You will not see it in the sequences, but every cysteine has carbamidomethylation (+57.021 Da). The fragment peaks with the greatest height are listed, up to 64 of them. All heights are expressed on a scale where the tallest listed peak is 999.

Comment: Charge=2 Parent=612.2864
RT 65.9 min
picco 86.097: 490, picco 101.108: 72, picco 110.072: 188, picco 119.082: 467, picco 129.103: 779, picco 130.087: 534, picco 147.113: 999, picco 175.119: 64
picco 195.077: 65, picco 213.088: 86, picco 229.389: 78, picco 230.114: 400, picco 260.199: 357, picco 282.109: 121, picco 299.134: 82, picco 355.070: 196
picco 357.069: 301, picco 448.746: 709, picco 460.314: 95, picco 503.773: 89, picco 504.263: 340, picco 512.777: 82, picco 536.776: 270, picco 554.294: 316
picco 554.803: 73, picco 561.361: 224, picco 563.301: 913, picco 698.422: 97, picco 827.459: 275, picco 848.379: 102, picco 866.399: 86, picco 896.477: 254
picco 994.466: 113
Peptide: TQS(+79.97)EHTSLLK
Posterior probability: 0.99
PTMs: phosphorylation on S3 | Chemical formula: C48H83N14O21P | Calculated monoisotopic mass: 1222.5595 Da | Mass error: -1.0 ppm | Explained intensity: 71% | Protein: Large ribosomal subunit protein eL33 (rpl-35A, P49180) | Position in protein: 33-42 | Precursor neutral mass: 1222.558 Da
Peak assignments: L/I immonium (86.10), K immonium (101.11), H immonium (110.07), y1-H2O (129.10), y1-NH3 (130.09), y1 (147.11), b2-NH3 (213.09), b2 (230.11), y2 (260.20), b3-H3PO4 (299.13), y8-H3PO4++ (448.75), y4 (460.31), y9-H3PO4++ (512.78), y5 (561.36), prec-H3PO4++ (563.30), y6 (698.42), y7 (827.46), b8-H3PO4 (866.40), y8 (994.47)

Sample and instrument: The sample under study is from Caenorhabditis elegans. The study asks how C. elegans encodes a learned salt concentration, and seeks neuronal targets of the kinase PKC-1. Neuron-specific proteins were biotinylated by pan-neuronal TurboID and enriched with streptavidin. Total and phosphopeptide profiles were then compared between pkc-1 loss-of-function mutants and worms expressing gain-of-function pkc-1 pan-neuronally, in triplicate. Proteins were proteolysed with trypsin. Spectra were recorded on Q Exactive HF using HCD fragmentation.